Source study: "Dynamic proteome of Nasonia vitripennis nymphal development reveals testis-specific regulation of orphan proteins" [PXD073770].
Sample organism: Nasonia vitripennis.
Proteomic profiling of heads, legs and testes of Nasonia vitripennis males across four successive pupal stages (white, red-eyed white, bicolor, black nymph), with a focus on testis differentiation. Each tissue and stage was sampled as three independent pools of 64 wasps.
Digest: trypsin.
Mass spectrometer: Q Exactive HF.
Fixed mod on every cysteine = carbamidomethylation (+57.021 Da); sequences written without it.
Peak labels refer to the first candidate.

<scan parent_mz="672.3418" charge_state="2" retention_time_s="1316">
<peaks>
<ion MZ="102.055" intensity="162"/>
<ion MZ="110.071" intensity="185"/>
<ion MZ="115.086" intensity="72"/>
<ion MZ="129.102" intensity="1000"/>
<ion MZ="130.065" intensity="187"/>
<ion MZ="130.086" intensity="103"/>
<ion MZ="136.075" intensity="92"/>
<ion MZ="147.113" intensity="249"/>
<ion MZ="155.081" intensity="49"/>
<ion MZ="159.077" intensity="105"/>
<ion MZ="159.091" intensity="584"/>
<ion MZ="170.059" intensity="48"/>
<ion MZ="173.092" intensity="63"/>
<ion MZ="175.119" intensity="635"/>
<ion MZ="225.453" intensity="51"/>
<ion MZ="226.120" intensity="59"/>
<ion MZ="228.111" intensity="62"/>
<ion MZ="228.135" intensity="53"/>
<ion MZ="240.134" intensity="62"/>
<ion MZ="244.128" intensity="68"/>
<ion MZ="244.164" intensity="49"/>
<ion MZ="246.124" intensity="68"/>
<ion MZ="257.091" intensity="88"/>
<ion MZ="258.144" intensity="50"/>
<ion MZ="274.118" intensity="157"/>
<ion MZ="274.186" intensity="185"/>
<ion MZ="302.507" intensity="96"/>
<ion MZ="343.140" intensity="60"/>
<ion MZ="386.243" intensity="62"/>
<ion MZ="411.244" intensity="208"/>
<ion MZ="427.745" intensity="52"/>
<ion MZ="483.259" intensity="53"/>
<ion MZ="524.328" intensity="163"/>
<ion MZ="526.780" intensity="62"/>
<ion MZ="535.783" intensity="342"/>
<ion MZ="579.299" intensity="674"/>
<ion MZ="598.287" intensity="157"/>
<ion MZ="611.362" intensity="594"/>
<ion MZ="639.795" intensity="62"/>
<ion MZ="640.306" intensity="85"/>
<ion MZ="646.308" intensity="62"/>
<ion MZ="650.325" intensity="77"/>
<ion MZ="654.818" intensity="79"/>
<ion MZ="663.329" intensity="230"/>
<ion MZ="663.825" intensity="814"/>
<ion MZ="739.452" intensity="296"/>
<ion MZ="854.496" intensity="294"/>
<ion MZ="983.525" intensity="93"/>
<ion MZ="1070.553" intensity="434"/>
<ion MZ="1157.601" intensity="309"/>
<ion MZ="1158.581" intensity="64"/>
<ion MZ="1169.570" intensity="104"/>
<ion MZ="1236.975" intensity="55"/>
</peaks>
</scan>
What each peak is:
y1 175.12
y2 274.19
y3 411.24
y4 524.33
y5 611.36
y6 739.45
y7 854.50
y7++ 427.75
y8 983.53
y9 1070.55
y9++ 535.78
y10 1157.60
y10++ 579.30
b2 274.12
b10 1169.57
y8-H2O++ 483.26
y9-H2O++ 526.78
b3-H2O 343.14
a2 246.12
precursor-H2O++ 663.33
precursor-NH3++ 663.83
internal DK 244.13
imm(E) 102.06
imm(H) 110.07
imm(W) 159.09
Best match: WSSEDKSLHVR
P(correct): 99%
Mass error: +4.5 ppm; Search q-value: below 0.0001; Measured neutral mass: 1342.669 Da; Order not fixed by the main ion series: none